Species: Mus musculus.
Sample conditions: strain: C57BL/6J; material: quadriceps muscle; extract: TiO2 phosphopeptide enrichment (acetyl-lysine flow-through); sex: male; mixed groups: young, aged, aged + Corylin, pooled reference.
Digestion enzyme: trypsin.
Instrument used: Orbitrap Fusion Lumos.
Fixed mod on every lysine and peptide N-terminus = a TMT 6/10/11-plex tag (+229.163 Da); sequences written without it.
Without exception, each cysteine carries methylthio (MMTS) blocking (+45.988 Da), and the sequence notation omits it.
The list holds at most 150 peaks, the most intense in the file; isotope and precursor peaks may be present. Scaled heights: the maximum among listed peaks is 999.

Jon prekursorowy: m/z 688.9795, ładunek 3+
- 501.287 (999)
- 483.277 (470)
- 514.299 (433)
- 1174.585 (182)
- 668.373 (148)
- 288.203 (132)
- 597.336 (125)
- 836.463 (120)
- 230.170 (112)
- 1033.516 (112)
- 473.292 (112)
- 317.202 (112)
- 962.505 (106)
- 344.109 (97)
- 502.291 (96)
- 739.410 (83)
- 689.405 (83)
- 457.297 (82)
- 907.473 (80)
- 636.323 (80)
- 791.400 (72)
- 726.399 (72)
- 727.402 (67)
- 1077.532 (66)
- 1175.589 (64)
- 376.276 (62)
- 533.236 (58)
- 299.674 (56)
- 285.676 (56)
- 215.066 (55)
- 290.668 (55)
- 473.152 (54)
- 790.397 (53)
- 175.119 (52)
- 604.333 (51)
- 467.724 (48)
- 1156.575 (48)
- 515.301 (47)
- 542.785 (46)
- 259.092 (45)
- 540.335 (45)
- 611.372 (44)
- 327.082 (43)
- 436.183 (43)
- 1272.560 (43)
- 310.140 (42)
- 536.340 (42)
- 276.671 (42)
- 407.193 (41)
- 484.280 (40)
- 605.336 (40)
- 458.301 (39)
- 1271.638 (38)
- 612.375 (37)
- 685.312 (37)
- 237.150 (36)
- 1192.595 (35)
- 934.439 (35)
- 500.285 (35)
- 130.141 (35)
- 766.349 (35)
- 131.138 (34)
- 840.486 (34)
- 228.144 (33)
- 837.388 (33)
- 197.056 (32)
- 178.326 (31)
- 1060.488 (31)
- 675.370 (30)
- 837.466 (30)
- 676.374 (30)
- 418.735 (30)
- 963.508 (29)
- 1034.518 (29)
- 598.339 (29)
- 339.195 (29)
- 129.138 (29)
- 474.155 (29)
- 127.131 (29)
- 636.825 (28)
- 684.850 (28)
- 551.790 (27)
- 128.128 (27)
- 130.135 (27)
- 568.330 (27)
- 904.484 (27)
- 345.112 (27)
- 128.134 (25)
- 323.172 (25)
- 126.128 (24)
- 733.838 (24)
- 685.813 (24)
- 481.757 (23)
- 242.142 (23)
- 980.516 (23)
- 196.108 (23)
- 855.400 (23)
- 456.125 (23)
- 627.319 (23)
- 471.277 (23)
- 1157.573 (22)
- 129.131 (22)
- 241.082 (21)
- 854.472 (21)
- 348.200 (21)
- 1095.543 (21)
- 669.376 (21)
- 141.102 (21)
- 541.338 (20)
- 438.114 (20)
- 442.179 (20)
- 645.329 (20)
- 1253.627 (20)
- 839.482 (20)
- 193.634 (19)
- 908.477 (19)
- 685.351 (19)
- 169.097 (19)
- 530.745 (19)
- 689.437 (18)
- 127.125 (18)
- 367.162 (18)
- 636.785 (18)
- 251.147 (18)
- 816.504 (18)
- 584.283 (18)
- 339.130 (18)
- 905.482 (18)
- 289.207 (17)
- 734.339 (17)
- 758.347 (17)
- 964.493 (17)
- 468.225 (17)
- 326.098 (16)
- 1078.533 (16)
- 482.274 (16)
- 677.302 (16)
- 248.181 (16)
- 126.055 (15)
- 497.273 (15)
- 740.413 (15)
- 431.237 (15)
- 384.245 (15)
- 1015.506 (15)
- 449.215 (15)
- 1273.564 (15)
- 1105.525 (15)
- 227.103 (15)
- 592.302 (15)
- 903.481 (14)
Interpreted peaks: 175.119 (y1); 288.203 (y2); 514.299 (y4); 766.349 (y6); 837.388 (y7); 934.439 (y8); 467.724 (y8 2+); 317.202 (b1); 501.287 (b3); 907.473 (b7); 964.493 (b8); 497.273 (y4-NH3); 597.336 (y5-H3PO4); 677.302 (y5-H2O); 668.373 (y6-H3PO4); 739.410 (y7-H3PO4); 836.463 (y8-H3PO4); 418.735 (y8-H3PO4 2+); 1060.488 (y10-H3PO4); 530.745 (y10-H3PO4 2+); 1272.560 (y12-H3PO4); 636.785 (y12-H3PO4 2+); 685.312 (y13-H3PO4 2+); 733.838 (y14-H3PO4 2+); 483.277 (b3-H2O); 1033.516 (b9-H3PO4); 473.292 (a3); 141.102 (internal PA-CO); 169.097 (internal PA); 227.103 (internal PE); 310.140 (internal PPD); 367.162 (internal PPDG); 407.193 (internal PPPD); 230.170 (intact tag); 126.128 (reporter); 127.125 (reporter); 127.131 (reporter); 128.128 (reporter); 128.134 (reporter); 129.131 (reporter); 129.138 (reporter); 130.135 (reporter); 130.141 (reporter); 131.138 (reporter); 289.207 (y2 M+1); 468.225 (y8 2+ M+1); 484.280 (b3-H2O M+1); 502.291 (b3 M+1); 515.301 (y4 M+1); 598.339 (y5-H3PO4 M+1); 669.376 (y6-H3PO4 M+1); 685.813 (y13-H3PO4 2+ M+1); 734.339 (y14-H3PO4 2+ M+1); 740.413 (y7-H3PO4 M+1); 837.466 (y8-H3PO4 M+1); 908.477 (b7 M+1); 1034.518 (b9-H3PO4 M+1); 1273.564 (y12-H3PO4 M+1)
Rank 1: SPSPPPDGS[Phospho]PAAT[Phospho]PEIR (very high)
PTMs: phosphorylation on S9 and phosphorylation on T13
Formula: C80[13C]4H136N21[15N]O34P2
Monoisotopic mass: 2063.9169 Da
Matched intensity: 56%
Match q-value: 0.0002
Protein match: Myc box-dependent-interacting protein 1 (Bin1, O08539)
Position in protein: 296-312
Neutral mass: 2063.917 Da
Order not shown by the fragments: P2-S3, P4-D7, A12-T13, P14-E15